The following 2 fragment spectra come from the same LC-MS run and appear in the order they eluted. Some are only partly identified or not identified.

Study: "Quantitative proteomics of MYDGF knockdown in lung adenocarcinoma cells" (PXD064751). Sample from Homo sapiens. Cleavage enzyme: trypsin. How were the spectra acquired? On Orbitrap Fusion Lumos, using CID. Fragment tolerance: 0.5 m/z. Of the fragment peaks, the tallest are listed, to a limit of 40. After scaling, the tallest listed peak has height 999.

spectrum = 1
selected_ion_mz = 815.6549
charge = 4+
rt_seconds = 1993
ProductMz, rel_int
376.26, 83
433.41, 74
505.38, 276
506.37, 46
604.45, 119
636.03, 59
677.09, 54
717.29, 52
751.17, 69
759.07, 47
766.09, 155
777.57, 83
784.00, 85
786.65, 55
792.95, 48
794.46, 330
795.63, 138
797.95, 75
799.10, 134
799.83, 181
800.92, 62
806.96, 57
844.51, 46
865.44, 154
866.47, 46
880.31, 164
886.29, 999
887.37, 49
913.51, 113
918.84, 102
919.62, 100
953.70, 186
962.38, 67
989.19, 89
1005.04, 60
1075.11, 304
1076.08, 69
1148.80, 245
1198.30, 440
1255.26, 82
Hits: none found

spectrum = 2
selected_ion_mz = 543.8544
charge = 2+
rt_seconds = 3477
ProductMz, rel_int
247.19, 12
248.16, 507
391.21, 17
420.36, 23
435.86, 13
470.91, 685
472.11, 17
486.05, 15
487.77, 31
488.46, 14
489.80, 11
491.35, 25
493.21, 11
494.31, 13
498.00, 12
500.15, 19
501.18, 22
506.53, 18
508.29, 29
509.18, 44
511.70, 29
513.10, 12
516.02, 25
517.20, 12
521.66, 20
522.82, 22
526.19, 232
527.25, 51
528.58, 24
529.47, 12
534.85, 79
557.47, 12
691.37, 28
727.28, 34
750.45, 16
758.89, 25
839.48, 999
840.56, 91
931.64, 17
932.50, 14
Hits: unassigned